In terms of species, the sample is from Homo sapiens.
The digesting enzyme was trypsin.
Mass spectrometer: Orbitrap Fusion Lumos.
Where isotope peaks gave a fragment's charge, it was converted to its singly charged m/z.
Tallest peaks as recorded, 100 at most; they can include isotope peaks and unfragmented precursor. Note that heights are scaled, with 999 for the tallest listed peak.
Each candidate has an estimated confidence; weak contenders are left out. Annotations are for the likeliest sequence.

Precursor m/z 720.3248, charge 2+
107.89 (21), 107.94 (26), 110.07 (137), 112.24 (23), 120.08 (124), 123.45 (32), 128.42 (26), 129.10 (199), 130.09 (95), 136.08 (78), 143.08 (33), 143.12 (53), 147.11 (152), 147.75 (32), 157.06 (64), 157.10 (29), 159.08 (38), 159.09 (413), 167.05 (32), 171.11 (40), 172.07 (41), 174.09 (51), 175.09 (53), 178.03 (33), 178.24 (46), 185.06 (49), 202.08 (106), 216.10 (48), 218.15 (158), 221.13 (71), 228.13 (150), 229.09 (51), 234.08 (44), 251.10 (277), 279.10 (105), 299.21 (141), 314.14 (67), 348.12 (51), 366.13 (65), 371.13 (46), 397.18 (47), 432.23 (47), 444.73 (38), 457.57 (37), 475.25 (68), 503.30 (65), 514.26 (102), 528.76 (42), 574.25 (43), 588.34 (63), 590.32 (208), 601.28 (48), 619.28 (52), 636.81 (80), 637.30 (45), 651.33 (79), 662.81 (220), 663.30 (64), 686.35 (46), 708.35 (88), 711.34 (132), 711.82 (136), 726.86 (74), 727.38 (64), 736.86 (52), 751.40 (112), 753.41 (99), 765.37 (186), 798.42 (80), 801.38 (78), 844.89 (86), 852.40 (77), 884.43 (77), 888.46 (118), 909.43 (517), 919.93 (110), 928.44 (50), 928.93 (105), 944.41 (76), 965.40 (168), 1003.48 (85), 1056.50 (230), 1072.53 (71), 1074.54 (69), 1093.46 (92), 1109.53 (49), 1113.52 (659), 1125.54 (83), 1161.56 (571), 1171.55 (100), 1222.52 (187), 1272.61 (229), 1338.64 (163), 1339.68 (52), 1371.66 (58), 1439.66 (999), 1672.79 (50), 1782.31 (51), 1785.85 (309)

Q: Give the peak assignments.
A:
mz,ion
147.11,y1+
218.15,y2+
475.25,y4+
588.34,y5+
751.40,y6+
888.46,y7+
444.73,y7++
1003.48,y8+
1074.54,y9+
1161.56,y10+
662.81,y11++
279.10,b2+
366.13,b3+
965.40,b8+
1093.46,b9+
1222.52,b10+
129.10,y1-H2O+
130.09,y1-NH3+
1056.50,y9-H2O+
528.76,y9-H2O++
348.12,b3-H2O+
251.10,a2+
711.82,parent-NH3++
1439.66,parent+
110.07,Imm-H
136.08,Imm-Y

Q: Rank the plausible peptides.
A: N(deam)YSADHYLQEAK [confident, 99%]

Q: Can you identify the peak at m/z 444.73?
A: The annotation at m/z 444.73 is y7++, which stands for the last 7 residues (HYLQEAK), charge 2+.

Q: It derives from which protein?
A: AF4/FMR2 family member 4 (AFF4, Q9UHB7), residues 912 to 923.